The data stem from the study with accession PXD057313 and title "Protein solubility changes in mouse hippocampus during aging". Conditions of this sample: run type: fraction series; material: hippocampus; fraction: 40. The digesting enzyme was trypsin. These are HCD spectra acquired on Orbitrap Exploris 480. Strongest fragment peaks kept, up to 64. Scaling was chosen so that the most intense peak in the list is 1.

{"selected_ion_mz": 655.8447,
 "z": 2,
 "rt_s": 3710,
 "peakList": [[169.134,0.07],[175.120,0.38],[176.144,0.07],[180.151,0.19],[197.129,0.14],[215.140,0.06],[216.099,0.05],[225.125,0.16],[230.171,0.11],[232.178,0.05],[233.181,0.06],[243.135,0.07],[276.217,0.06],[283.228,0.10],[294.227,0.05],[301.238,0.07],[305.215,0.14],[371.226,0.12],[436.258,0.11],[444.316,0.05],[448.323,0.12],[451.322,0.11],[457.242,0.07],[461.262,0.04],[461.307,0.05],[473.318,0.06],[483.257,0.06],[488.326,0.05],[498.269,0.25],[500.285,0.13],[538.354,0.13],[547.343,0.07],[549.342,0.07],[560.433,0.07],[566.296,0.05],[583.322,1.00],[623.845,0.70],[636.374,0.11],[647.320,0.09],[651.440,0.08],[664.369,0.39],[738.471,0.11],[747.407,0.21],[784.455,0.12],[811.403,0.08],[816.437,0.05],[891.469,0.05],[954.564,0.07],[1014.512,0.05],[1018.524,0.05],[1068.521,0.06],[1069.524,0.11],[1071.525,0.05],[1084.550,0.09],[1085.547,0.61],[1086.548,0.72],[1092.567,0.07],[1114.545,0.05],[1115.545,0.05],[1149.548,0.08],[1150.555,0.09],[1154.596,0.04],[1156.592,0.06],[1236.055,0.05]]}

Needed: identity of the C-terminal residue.
R (arginine).

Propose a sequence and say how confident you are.
  (+304.21)-MIDM(+15.99)PVER, 98%

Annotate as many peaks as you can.
175.12 is y1+ | 305.22 is intact tag | 436.26 is b1+ | 483.26 is y4-NH3+ | 500.29 is y4+ | 549.34 is b2+ | 583.32 is y5-CH4SO+ | 623.85 is precursor-CH4SO++ | 636.37 is a3+ | 647.32 is y5+ | 664.37 is b3+ | 747.41 is b4-CH4SO+ | 811.40 is b4+

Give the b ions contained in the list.
b1, b2, b3 and b4.